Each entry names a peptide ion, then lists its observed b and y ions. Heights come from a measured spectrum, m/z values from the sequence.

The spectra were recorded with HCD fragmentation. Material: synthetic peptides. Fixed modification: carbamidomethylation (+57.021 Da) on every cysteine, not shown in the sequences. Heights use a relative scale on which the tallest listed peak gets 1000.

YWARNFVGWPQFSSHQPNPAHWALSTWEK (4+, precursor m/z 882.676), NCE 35
<peaks>
147.113=446 y1
276.155=174 y2
350.150=96 b2
462.235=298 y3
563.282=230 y4
577.288=453 b4
579.291=286 y9²⁺
590.788=91 b9²⁺
650.314=385 y5
663.336=139 y11²⁺
703.344=117 b11²⁺
763.398=339 y6
768.883=144 y13²⁺
783.378=291 y20³⁺
834.436=532 y7
838.399=163 b6
937.468=305 b7
994.489=1000 b8
996.469=232 b16²⁺
1020.515=495 y8
1157.574=304 y9
1174.564=248 y20²⁺
1180.569=922 b9
1536.759=229 y13
</peaks>

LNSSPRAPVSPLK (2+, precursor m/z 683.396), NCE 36
<peaks>
147.113=574 y1
228.134=320 b2
260.197=202 y2
315.166=31 b3
357.250=525 y3
444.282=198 y4
526.317=23 y10²⁺
569.833=35 y11²⁺
626.854=102 y12²⁺
640.403=38 y6
655.352=113 b6
711.440=129 y7
726.389=87 b7
922.510=276 b9
964.594=181 y9
1009.543=1000 b10
1138.658=170 y11
1219.679=195 b12
</peaks>

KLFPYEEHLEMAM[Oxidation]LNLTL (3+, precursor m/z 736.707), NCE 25
<peaks>
132.102=138 y1
233.150=750 y2
242.186=43 b2
346.234=50 y3
389.255=63 b3
522.761=40 b8²⁺
573.361=14 y5
579.303=44 b9²⁺
643.824=70 b10²⁺
709.345=131 b11²⁺
744.863=216 b12²⁺
778.413=25 b6
818.381=631 b13²⁺
874.923=305 b14²⁺
907.456=22 b7
910.434=22 y15²⁺
931.944=1000 b15²⁺
988.486=786 b16²⁺
1039.010=120 b17²⁺
</peaks>

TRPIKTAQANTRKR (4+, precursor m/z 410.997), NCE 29
<peaks>
175.119=112 y1
258.156=103 b2
298.698=69 b5²⁺
349.200=118 y9³⁺
373.225=170 y6²⁺
437.254=428 y7²⁺
461.944=119 y12³⁺
468.293=397 b4
472.773=681 y8²⁺
489.623=83 b13³⁺
523.297=1000 y9²⁺
587.344=89 y10²⁺
596.388=387 b5
</peaks>

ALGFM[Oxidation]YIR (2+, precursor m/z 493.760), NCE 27
<peaks>
175.119=71 y1
185.128=280 b2
242.150=68 b3
288.203=28 y2
299.655=29 y4²⁺
373.189=74 y5²⁺
389.218=7 b4
401.699=83 y6²⁺
451.266=120 y3
458.241=170 y7²⁺
536.254=5 b5
598.302=218 y4
699.317=5 b6
745.370=87 y5
802.392=1000 y6
812.401=5 b7
915.476=17 y7
</peaks>

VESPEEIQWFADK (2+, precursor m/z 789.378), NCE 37
<peaks>
147.113=231 y1
229.118=1000 b2
262.140=415 y2
316.150=139 b3
333.177=494 y3
454.237=14 y7²⁺
480.245=648 y4
631.806=158 y10²⁺
666.325=672 y5
671.288=24 b6
675.322=10 y11²⁺
784.372=32 b7
794.383=311 y6
907.467=286 y7
912.431=11 b8
1036.510=288 y8
1165.552=227 y9
1262.605=152 y10
1349.637=83 y11
1478.680=14 y12
</peaks>

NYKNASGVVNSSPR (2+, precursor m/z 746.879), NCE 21
<peaks>
272.172=79 y2
278.114=187 b2
359.204=51 y3
406.208=222 b3
520.251=177 b4
560.279=169 y5
591.289=170 b5
608.326=1000 y12²⁺
659.347=170 y6
678.321=75 b6
689.857=176 y13²⁺
758.416=48 y7
815.437=322 y8
834.410=67 b8
902.469=476 y9
933.479=55 b9
973.506=326 y10
1087.549=939 y11
1215.644=70 y12
</peaks>

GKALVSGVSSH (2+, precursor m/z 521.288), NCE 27
<peaks>
156.077=315 y1
186.124=674 b2
243.109=112 y2
257.161=237 b3
330.141=252 y3
370.245=355 b4
429.209=42 y4
469.313=349 b5
486.231=276 y5
492.777=65 y10²⁺
556.345=87 b6
573.263=1000 y6
613.367=21 b7
672.331=862 y7
712.435=75 b8
785.415=498 y8
799.467=34 b9
856.452=950 y9
886.499=85 b10
</peaks>

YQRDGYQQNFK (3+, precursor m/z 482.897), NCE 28
<peaks>
147.113=185 y1
224.619=30 b3²⁺
268.645=15 y4²⁺
282.132=45 b4²⁺
292.129=110 b2
294.181=208 y2
310.643=48 b5²⁺
332.674=37 y5²⁺
392.175=65 b6²⁺
408.224=234 y3
414.206=29 y6²⁺
442.717=10 y7²⁺
448.230=39 b3
456.204=96 b7²⁺
500.230=14 y8²⁺
536.283=393 y4
563.257=68 b4
577.255=27 b9²⁺
578.281=667 y9²⁺
620.279=409 b5
642.310=1000 y10²⁺
650.789=18 b10²⁺
664.341=329 y5
783.342=269 b6
827.405=19 y6
884.426=30 y7
911.401=57 b7
999.453=18 y8
1039.459=13 b8
1153.502=10 b9
</peaks>